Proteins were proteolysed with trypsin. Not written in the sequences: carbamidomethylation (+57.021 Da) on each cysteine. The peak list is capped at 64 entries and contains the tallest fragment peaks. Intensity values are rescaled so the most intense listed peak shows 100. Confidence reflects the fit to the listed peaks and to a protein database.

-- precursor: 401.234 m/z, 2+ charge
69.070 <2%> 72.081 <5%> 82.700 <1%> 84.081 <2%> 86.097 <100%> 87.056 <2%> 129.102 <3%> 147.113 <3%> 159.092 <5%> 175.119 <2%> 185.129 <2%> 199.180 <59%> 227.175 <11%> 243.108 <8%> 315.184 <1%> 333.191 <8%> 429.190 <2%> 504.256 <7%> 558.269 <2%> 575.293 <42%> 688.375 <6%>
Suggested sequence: IIAGNWK
Confidence: 98%
Mods: none
Chemical formula: C38H60N10O9
Calculated monoisotopic mass: 800.4545 Da
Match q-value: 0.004
Ion assignments: 84.081 [immonium K-NH3], 86.097 [immonium L/I], 87.056 [immonium N], 129.102 [y1-H2O], 147.113 [y1], 159.092 [immonium W], 185.129 [int(IA)], 199.180 [a2], 227.175 [b2], 243.108 [int(AGN)], 315.184 [y2-H2O], 333.191 [y2], 429.190 [int(AGNW)], 504.256 [y4], 558.269 [y5-NH3], 575.293 [y5], 688.375 [y6]